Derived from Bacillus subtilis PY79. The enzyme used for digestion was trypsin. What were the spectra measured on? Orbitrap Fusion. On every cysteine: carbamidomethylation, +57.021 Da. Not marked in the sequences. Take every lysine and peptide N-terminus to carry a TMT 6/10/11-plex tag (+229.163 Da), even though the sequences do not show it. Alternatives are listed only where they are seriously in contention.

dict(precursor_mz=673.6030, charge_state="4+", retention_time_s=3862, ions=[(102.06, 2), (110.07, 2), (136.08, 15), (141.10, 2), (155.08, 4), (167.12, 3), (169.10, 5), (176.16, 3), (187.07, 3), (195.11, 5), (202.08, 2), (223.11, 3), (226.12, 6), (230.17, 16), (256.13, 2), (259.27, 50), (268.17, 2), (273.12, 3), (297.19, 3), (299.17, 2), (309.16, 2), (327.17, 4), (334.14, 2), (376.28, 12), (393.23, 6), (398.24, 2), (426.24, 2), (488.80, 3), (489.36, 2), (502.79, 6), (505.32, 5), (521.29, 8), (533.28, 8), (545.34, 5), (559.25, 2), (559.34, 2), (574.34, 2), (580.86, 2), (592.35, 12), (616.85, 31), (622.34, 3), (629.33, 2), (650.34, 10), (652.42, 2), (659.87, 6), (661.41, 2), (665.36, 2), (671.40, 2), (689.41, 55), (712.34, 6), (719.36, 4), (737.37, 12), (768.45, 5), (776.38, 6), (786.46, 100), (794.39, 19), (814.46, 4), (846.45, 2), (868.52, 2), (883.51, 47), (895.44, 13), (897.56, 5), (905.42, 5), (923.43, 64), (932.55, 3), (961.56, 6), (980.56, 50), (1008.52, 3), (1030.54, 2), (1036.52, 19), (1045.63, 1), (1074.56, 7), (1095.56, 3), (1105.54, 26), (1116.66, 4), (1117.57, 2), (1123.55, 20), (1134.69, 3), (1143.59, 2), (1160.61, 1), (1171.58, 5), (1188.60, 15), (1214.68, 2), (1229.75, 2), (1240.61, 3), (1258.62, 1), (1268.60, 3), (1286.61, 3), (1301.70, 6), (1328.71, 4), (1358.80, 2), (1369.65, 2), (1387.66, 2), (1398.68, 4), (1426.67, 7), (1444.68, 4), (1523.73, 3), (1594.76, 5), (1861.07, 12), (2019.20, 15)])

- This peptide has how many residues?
  21 residues long.

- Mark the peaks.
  [(102.06, "imm. E"), (136.08, "imm. Y"), (141.10, "internal PA-CO"), (155.08, "internal GP"), (167.12, "internal PP-CO"), (169.10, "internal PA"), (187.07, "internal GE"), (195.11, "internal PP"), (226.12, "internal GPA"), (230.17, "cleaved tag"), (256.13, "internal TGP"), (268.17, "internal PAV"), (327.17, "internal TGPA"), (376.28, "y1"), (393.23, "b1"), (505.32, "y2"), (521.29, "b2"), (574.34, "y3-H2O"), (592.35, "y3"), (622.34, "a3"), (650.34, "b3"), (671.40, "y4-H2O"), (689.41, "y4"), (719.36, "b4-H2O"), (737.37, "b4"), (768.45, "y5-H2O"), (776.38, "b5-H2O"), (786.46, "y5"), (794.39, "b5"), (883.51, "y6"), (895.44, "a6"), (905.42, "b6-H2O"), (923.43, "b6"), (980.56, "y7"), (1008.52, "a7"), (1036.52, "b7"), (1095.56, "a8"), (1105.54, "b8-H2O"), (1123.55, "b8"), (1258.62, "a9"), (1268.60, "b9-H2O"), (1286.61, "b9"), (1369.65, "b10-H2O"), (1387.66, "b10"), (1426.67, "b11-H2O"), (1444.68, "b11"), (1523.73, "b12-H2O"), (1594.76, "b13-H2O")]

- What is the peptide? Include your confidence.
  YQESGELSYTGPAVPPPPSEK
Assignment confidence: very strong, 99%

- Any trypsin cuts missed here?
  No.

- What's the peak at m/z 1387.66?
  Peak m/z 1387.66 -> b10: the first 10 residues (YQESGELSYT), charge 1+.

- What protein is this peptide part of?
  Laccase (cotA, P07788), residues 441 to 461.